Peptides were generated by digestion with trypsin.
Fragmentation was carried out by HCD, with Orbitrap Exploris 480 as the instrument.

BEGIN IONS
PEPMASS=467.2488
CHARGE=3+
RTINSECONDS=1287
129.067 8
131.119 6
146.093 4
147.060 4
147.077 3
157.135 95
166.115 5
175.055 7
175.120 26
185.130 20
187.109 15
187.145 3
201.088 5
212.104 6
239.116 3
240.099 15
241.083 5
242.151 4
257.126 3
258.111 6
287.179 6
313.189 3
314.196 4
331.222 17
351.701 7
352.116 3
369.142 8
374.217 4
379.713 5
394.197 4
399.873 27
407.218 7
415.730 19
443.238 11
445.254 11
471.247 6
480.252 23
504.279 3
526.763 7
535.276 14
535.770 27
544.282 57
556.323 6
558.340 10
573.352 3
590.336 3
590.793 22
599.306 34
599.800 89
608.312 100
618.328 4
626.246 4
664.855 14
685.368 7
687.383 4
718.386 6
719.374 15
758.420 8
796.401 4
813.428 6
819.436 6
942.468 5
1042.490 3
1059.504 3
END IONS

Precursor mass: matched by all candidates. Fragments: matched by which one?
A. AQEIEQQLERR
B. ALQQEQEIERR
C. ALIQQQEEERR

Answer: B (ALQQEQEIERR). Matches (b and y ions) = 6 for A, 13 for B and 6 for C.

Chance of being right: 0.99
Fragment annotation:
m/z 157.135: a_2
m/z 166.115: y_2(2+)
m/z 175.120: y_1
m/z 185.130: b_2
m/z 240.099: internal QE-H2O
m/z 242.151: internal LQ
m/z 257.126: internal QQ
m/z 258.111: internal QE
m/z 287.179: y_4(2+)
m/z 313.189: b_3
m/z 314.196: y_2-NH3
m/z 331.222: y_2
m/z 351.701: y_5(2+)
m/z 407.218: y_6-NH3(2+)
m/z 415.730: y_6(2+)
m/z 443.238: y_3-NH3
m/z 471.247: y_7-H2O(2+)
m/z 480.252: y_7(2+)
m/z 535.276: y_8-H2O(2+)
m/z 535.770: y_8-NH3(2+)
m/z 544.282: y_8(2+)
m/z 556.323: y_4-NH3
m/z 573.352: y_4
m/z 599.306: y_9-H2O(2+)
m/z 599.800: y_9-NH3(2+)
m/z 608.312: y_9(2+)
m/z 664.855: y_10(2+)
m/z 685.368: y_5-NH3
m/z 813.428: y_6-NH3
m/z 942.468: y_7-NH3